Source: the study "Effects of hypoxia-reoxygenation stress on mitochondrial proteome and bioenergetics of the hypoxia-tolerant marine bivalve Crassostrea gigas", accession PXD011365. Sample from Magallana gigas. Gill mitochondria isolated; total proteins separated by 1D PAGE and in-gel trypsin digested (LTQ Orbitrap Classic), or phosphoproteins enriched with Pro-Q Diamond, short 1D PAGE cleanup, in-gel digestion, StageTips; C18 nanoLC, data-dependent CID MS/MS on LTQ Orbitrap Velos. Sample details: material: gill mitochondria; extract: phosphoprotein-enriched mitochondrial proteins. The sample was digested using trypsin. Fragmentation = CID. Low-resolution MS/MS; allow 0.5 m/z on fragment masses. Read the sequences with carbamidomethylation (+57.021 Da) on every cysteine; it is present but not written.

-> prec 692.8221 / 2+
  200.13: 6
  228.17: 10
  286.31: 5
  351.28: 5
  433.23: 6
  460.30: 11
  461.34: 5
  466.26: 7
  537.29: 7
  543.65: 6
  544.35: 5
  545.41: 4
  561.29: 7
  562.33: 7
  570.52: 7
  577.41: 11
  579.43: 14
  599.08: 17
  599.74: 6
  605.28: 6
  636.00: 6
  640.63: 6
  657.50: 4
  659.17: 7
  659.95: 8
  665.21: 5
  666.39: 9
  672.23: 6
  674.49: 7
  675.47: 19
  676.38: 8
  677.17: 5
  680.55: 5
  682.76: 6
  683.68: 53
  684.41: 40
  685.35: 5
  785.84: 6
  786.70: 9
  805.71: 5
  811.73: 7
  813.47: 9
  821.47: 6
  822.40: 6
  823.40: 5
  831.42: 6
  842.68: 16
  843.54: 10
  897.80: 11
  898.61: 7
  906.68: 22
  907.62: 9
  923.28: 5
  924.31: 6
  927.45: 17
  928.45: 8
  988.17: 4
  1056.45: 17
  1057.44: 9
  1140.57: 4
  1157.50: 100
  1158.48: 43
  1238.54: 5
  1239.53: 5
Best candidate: NITENEFADGFK - 99%
Backbone bonds with an ion: 9 of 11
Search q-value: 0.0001
Ions assigned: {"1157.50": "y10", "683.68": "precursor-H2O(2+)", "1158.48": "y10 M+1", "927.45": "y8", "1056.45": "y9", "579.43": "y10(2+)", "228.17": "b2", "666.39": "y6-H2O", "1057.44": "y9 M+1", "813.47": "y7", "928.45": "y8 M+1", "466.26": "y4", "537.29": "y5", "636.00": "y11(2+)", "831.42": "b7-NH3", "200.13": "a2", "544.35": "a5", "351.28": "y3", "1238.54": "b11", "1140.57": "y10-NH3"}